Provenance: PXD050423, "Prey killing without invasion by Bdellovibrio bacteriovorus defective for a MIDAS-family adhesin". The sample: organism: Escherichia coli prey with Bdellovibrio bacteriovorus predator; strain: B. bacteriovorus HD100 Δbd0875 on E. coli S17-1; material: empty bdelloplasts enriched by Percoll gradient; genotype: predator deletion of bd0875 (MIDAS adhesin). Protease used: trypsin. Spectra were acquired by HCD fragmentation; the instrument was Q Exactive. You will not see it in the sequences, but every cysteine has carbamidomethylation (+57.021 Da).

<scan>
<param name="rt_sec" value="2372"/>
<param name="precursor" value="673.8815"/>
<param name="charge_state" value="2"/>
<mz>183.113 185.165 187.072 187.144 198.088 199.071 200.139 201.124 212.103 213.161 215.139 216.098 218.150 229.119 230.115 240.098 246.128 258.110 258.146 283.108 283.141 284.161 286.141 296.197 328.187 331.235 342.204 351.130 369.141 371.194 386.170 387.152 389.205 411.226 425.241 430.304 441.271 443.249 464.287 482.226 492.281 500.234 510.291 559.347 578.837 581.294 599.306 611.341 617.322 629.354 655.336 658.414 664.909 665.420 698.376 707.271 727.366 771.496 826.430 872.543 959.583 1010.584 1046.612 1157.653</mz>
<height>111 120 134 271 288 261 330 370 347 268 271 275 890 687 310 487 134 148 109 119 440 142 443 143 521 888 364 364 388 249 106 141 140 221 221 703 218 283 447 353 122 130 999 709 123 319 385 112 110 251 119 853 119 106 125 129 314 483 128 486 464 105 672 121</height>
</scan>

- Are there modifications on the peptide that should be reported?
  None.

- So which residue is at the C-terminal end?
  Lysine (K).

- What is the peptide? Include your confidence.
  ATQSSTLVEVLAK (confidence 99%)

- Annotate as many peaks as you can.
  200.14 y2-18; 201.12 y2-17; 218.15 y2; 283.14 b3-18; 328.19 VEV internal; 331.24 y3; 342.20 LVE internal; 389.21 SSTL internal; 430.30 y4; 441.27 LVEV internal; 443.25 TLVE internal; 559.35 y5; 578.84 y11-18^2; 629.35 y12-18^2; 658.41 y6; 771.50 y7; 872.54 y8; 959.58 y9; 1046.61 y10; 1157.65 y11-17

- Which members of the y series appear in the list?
  y2, y3, y4, y5, y6, y7, y8, y9 and y10.

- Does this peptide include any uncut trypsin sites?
  There are none.

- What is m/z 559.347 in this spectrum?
  The ion y5 accounts for m/z 559.347: the last 5 residues (EVLAK), charge 1+.

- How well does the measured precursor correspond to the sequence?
  Calc. m/z 673.8799, error +2.3 ppm.